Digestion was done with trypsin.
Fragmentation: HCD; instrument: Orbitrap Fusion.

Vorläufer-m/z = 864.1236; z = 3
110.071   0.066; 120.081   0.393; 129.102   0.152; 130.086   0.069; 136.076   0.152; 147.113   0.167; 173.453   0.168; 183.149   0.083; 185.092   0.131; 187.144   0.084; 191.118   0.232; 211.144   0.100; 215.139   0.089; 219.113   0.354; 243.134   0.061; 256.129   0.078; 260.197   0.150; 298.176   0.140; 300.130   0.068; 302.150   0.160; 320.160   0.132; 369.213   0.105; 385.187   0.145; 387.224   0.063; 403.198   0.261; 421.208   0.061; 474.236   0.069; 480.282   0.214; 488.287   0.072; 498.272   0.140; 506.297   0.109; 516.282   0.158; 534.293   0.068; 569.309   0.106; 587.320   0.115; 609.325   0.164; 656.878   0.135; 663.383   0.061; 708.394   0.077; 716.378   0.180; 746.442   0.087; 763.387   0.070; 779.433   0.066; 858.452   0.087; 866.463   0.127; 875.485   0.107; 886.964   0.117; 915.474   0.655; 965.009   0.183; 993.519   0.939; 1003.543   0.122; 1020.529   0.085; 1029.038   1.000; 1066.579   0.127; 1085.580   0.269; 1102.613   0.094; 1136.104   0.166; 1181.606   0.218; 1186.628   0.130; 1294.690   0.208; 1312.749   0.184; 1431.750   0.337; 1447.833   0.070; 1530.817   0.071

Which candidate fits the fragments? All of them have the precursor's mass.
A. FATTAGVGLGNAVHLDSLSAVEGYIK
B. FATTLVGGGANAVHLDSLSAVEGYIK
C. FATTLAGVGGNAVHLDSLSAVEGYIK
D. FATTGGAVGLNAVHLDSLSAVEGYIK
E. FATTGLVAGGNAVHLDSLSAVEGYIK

C - FATTLAGVGGNAVHLDSLSAVEGYIK. Matched fragment ions of the b and y series: 21 for A, 22 for B, 26 for C, 20 for D and 22 for E.

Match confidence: 0.99
What each peak is: y1 = 147.113, y2 = 260.197, y4 = 480.282, y5 = 609.325, y6 = 708.394, y7 = 779.433, y8 = 866.463, y10 = 1066.579, y11 = 1181.606, y12 = 1294.690, y13 = 1431.750, y13++ = 716.378, y14 = 1530.817, y16++ = 858.452, y17++ = 886.964, y18++ = 915.474, y19++ = 965.009, y20++ = 993.519, y21++ = 1029.038, y22++ = 1085.580, y23++ = 1136.104, y24++ = 1186.628, b2 = 219.113, b3 = 320.160, b4 = 421.208, b5 = 534.293, y1-H2O = 129.102, y1-NH3 = 130.086, y21-NH3++ = 1020.529, b3-H2O = 302.150, b4-H2O = 403.198, b5-H2O = 516.282, b6-H2O = 587.320, a2 = 191.118, a5 = 506.297, internal TL-CO = 187.144, internal TL = 215.139, internal GGNA = 300.130, internal ATTL = 387.224, imm(H) = 110.071, imm(F) = 120.081, imm(Y) = 136.076